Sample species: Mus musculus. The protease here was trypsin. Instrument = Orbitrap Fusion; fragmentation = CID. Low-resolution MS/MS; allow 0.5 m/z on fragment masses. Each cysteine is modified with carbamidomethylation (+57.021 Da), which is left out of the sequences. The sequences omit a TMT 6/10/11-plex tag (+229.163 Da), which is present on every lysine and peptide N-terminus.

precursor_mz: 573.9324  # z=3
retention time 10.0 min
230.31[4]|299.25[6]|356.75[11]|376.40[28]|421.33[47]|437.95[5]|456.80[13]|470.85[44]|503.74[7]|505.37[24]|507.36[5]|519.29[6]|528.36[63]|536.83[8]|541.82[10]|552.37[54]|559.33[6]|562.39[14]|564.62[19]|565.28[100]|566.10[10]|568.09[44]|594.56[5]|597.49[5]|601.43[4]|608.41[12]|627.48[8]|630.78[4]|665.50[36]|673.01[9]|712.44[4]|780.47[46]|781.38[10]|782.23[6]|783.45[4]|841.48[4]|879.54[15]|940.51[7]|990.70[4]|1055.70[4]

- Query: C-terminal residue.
  Residue: lysine (K).

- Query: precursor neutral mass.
  1718.775 Da = 3 × (m/z − 1.00728).

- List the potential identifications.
  * DDHDEVDCEK, probability 99%

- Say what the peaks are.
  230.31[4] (?)|299.25[6] (b3^2)|356.75[11] (b4^2)|376.40[28] (y1)|421.33[47] (b5^2)|437.95[5] (?)|456.80[13] (?)|470.85[44] (b6^2)|503.74[7] (?)|505.37[24] (y2)|507.36[5] (?)|519.29[6] (b7-18^2)|528.36[63] (b7^2)|536.83[8] (?)|541.82[10] (?)|552.37[54] (?)|559.33[6] (?)|562.39[14] (y7^2)|564.62[19] (?)|565.28[100] (?)|566.10[10] (?)|568.09[44] (precursor-18^3)|594.56[5] (?)|597.49[5] (b3)|601.43[4] (?)|608.41[12] (b8^2)|627.48[8] (?)|630.78[4] (y8^2)|665.50[36] (y3)|673.01[9] (b9^2)|712.44[4] (b4)|780.47[46] (y4)|781.38[10] (y4 isotope)|782.23[6] (?)|783.45[4] (?)|841.48[4] (b5)|879.54[15] (y5)|940.51[7] (b6)|990.70[4] (?)|1055.70[4] (b7)